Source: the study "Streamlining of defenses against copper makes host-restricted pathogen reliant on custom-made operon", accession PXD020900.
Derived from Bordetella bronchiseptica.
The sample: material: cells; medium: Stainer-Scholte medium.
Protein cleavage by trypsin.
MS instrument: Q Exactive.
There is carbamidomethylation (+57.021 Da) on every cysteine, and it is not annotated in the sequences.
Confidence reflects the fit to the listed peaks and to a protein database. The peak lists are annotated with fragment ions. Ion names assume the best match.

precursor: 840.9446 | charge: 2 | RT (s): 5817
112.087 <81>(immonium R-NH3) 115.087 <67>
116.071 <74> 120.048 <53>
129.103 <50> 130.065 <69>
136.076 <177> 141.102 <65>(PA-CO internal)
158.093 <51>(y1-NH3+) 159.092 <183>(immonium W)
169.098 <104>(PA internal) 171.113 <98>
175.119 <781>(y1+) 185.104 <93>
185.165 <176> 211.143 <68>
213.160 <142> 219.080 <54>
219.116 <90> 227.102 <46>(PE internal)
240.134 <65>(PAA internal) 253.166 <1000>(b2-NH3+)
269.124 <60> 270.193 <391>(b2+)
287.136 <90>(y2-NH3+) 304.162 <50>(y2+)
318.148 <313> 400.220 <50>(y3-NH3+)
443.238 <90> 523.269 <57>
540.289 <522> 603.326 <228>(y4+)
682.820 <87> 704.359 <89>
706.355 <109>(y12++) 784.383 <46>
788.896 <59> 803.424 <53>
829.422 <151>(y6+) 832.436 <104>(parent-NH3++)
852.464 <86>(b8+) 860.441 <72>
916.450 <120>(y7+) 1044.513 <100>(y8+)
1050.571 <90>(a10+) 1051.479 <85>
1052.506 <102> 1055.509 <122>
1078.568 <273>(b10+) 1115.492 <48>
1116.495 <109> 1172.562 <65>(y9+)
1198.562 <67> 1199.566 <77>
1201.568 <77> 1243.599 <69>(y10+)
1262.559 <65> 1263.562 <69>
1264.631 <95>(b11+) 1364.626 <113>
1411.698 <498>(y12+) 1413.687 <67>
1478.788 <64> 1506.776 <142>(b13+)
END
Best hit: LRPAAQQSPEWIER [almost certain, 99%]
PTMs: none
Backbone bonds with an ion: 10 of 13
Observed mass: 1679.875 Da
Residues the ladder does not order: L1-R2, P3-A4, P9-E10
Probable second peptide in the scan: VAM(ox)VFGQM(ox)NEPPGNR (2+, m/z 839.89): b2+ 171.113, b3+ 318.148, y4+ 443.238, y5+ 540.289, y10+ 1115.492, y11+ 1262.559